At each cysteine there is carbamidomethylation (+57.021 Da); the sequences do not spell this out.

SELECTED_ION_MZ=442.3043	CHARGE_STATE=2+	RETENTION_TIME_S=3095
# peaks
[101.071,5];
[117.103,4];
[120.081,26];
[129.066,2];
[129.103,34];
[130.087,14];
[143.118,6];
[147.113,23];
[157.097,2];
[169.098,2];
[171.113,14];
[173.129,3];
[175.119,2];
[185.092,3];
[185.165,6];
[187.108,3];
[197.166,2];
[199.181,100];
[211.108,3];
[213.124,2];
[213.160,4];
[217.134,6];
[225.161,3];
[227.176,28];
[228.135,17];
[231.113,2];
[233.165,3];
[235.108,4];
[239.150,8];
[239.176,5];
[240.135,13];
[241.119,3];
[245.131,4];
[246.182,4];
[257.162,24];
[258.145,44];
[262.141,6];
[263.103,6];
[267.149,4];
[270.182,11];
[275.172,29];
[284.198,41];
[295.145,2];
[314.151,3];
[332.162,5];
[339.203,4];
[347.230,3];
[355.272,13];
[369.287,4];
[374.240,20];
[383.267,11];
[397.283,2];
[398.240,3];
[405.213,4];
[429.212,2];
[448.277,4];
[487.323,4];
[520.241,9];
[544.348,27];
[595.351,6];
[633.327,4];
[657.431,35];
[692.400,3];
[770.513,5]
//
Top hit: LLLGLVQK - confident, 99%
Calculated mass: 882.5902 Da
Precursor mass error: +4.3 ppm
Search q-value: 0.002
Identified fragments:
| m/z | ion |
|---|---|
| 147.113 | y1 |
| 275.172 | y2 |
| 374.240 | y3 |
| 487.323 | y4 |
| 544.348 | y5 |
| 657.431 | y6 |
| 770.513 | y7 |
| 227.176 | b2 |
| 397.283 | b4 |
| 129.103 | y1-18 |
| 130.087 | y1-17 |
| 257.162 | y2-18 |
| 258.145 | y2-17 |
| 199.181 | a2 |
| 369.287 | a4 |
| 143.118 | int. LG-28 |
| 171.113 | int. LG |
| 185.165 | int. LV-28 |
| 213.160 | int. LV |
| 228.135 | int. VQ |
| 270.182 | int. GLV |
| 284.198 | int. LLG |
| 383.267 | int. LGLV |
| 398.240 | int. GLVQ |
| 101.071 | imm(Q) |
Another precursor seems to contribute: KEFDLPFTTVK (3+), giving y2 246.182, y3 347.230, b3 405.213, y4 448.277, b4 520.241, y5 595.351, b5 633.327, y6 692.400

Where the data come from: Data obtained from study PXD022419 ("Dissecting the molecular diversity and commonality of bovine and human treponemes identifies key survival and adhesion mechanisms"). Recorded for this sample: material: cell pellet. Protein digestion was performed with trypsin. Measurements were performed with Q Exactive as the instrument.